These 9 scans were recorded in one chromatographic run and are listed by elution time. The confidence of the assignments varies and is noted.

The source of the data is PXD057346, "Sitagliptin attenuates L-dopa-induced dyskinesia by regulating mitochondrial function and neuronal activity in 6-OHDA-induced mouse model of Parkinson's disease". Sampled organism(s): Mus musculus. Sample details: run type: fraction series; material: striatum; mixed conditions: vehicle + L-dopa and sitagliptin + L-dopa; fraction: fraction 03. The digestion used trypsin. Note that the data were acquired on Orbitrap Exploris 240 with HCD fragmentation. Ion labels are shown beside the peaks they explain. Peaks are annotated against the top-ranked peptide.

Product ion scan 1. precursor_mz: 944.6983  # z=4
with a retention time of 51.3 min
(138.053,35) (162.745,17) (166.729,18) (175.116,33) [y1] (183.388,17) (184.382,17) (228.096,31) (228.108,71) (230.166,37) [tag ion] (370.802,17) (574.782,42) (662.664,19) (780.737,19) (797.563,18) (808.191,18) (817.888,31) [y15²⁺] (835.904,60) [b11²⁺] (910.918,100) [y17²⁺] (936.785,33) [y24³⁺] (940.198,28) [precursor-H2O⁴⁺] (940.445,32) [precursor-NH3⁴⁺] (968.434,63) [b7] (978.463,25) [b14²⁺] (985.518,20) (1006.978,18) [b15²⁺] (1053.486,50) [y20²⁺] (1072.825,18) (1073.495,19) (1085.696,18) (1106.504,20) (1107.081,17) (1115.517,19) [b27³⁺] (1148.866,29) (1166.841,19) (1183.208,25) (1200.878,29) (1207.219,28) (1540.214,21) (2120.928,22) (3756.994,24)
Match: (tmt)-SQGTYSDTK(tmt)EN(deam)GIN(deam)GELTSADRETAEEVSAR
Certainty: 55%
Close rivals: none in contention

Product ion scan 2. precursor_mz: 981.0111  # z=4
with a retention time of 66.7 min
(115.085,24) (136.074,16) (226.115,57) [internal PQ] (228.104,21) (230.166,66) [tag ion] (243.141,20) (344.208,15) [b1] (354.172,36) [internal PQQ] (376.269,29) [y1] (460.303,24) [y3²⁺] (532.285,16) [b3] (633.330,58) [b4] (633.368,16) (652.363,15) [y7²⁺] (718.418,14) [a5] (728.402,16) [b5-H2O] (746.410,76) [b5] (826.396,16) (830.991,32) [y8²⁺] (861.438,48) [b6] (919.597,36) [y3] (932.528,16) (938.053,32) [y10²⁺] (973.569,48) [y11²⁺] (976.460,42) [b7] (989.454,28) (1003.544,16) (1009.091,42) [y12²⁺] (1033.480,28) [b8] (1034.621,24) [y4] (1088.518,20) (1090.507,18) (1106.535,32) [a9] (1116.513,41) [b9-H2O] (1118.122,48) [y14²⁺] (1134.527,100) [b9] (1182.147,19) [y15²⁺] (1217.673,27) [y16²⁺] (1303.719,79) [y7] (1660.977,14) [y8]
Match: (tmt)-NTSTIN(deam)N(deam)GTPQQAQSMAATIK(tmt)PGDDWK(tmt)K(tmt)
Certainty: 99%
Close rivals: none in contention

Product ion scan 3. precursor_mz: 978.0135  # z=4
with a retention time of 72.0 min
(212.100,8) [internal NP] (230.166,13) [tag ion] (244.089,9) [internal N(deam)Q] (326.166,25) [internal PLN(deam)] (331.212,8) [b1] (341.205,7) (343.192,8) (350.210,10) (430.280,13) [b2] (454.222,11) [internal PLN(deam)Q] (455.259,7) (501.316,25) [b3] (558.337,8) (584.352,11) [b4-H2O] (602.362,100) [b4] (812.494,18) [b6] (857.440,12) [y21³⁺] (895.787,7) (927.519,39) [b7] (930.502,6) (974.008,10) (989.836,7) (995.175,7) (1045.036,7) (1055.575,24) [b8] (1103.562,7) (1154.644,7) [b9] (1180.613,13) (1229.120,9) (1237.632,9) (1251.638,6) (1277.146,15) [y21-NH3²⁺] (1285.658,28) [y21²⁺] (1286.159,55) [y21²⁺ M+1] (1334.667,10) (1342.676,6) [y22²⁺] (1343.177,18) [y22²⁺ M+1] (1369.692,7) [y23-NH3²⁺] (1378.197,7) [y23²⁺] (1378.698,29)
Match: (tmt)-TVATPLN(deam)QVANPNSAIFGGARPREEVVQK(tmt)EQE
Certainty: 90%
Close rivals: none in contention

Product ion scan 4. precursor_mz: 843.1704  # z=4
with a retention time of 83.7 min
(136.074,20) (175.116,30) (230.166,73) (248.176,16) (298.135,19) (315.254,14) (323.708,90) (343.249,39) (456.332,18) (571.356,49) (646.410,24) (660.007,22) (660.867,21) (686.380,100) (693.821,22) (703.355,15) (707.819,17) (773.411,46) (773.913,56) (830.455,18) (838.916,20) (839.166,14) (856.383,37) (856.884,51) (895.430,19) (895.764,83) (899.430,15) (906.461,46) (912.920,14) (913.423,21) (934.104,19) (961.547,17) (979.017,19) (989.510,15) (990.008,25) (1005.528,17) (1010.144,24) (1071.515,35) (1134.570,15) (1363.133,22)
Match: no confident match

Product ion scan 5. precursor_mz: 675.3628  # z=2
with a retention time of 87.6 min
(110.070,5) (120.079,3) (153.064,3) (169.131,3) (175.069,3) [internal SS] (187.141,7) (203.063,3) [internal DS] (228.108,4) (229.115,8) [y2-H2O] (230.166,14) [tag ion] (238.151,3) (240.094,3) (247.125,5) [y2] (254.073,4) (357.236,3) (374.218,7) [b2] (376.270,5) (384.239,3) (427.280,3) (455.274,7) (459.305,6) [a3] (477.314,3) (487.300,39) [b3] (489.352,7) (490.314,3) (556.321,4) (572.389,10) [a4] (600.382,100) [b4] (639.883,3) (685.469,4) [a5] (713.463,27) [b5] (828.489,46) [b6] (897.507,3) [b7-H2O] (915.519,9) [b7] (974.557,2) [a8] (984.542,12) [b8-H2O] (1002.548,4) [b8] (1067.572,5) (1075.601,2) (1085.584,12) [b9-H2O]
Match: (tmt)-GSLLIDSSTID
Certainty: 99%
Close rivals: none in contention

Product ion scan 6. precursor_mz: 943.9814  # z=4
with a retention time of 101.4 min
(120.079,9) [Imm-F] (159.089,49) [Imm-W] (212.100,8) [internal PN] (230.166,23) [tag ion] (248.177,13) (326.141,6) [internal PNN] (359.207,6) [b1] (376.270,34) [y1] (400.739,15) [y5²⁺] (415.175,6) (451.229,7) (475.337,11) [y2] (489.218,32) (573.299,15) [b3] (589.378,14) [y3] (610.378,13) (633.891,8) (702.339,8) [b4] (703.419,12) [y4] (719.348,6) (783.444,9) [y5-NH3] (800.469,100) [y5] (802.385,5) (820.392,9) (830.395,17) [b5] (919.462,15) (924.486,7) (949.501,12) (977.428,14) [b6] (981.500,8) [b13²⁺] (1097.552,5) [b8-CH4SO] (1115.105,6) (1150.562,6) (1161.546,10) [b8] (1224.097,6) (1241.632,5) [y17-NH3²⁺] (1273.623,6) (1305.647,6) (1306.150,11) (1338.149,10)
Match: (tmt)-EVDEQM(ox)LAIQSK(tmt)N(deam)SSYFVEWIPNNVK(tmt)
Certainty: 55%
Close rivals: (tmt)-EVDEQM(ox)LAIQ(deam)SK(tmt)NSSYFVEWIPNNVK(tmt) (30%)

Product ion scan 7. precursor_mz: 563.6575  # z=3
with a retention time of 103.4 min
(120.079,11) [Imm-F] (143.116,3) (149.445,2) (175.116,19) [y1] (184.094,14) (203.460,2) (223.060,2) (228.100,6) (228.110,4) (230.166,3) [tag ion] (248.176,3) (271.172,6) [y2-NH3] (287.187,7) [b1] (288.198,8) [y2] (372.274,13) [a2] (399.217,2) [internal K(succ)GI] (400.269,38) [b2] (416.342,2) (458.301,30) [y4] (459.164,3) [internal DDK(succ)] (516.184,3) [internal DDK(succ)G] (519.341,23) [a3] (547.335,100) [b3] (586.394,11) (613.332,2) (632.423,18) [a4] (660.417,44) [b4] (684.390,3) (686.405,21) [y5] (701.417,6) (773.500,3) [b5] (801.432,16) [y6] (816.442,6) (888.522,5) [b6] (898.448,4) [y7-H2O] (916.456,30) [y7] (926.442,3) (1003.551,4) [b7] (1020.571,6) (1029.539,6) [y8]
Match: (tmt)-GLFIIDDK(succ)GILR
Certainty: 90%
Close rivals: none in contention

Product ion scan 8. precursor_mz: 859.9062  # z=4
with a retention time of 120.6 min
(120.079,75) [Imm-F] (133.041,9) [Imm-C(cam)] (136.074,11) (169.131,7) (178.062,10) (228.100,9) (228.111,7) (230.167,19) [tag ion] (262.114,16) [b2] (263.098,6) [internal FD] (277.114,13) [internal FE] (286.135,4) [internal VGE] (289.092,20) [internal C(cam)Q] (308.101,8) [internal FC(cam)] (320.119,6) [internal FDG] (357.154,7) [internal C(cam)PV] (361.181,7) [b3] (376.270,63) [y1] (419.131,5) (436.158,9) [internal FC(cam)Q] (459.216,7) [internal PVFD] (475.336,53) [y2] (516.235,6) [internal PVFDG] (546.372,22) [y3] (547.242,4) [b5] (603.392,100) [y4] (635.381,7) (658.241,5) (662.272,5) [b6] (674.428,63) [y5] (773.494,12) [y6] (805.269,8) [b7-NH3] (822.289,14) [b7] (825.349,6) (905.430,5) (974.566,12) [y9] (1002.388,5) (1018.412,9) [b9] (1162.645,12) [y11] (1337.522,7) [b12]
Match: FNVGEDC(cam)PVFDGLFEFC(cam)QLSTGGSVAGAVK(tmt)
Certainty: 90%
Close rivals: none in contention

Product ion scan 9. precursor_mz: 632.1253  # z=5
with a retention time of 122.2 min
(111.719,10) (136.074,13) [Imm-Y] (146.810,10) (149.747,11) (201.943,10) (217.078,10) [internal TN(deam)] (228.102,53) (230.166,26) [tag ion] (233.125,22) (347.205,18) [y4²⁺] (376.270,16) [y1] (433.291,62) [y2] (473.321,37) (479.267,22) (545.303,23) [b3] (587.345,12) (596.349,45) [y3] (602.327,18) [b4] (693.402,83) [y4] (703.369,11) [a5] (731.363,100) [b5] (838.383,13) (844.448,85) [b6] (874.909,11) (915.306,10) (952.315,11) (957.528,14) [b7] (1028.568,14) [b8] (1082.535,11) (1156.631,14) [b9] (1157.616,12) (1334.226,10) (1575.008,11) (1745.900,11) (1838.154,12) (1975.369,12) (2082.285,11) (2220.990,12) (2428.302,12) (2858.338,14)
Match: (tmt)-VTN(deam)GELLAQYMAEAASELGPSTPYGK(tmt)
Certainty: 85%
Close rivals: none in contention